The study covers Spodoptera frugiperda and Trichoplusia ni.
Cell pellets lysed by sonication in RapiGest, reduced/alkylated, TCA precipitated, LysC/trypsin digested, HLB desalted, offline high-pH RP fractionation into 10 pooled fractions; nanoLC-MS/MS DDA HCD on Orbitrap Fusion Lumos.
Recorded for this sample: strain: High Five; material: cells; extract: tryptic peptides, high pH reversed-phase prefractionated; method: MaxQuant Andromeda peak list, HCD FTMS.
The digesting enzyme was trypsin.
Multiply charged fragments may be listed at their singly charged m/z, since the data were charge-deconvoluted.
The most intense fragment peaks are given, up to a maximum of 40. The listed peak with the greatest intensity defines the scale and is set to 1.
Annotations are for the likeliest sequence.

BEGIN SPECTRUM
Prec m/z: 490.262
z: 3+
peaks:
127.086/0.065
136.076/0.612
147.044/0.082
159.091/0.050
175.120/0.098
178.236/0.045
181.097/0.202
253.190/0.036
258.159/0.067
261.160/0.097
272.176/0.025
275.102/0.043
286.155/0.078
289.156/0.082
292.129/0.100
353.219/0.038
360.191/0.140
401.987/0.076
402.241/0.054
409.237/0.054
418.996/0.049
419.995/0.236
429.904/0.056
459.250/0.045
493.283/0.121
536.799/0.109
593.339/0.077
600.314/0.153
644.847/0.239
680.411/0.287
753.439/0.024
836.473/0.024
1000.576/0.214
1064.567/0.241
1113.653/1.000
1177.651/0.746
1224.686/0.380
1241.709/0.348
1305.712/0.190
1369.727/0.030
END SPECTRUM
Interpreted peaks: {"175.12": "y1 +R", "459.25": "y7(2+)", "1064.57": "y8 +F", "1177.65": "y9 +L", "1305.71": "y10 +Q", "292.13": "b2 +YQ", "753.44": "y6-NH3", "1000.58": "y8-CH4SO", "1113.65": "y9-CH4SO", "1241.71": "y10-CH4SO", "644.85": "y10-NH3(2+)", "275.10": "b2-NH3", "136.08": "immonium Y"}
Best match: YQLFM(ox)LRPTQR
Confidence in the match: confident, 99%
PTMs: oxidation on M5 | Bonds covered: 5 of 10 | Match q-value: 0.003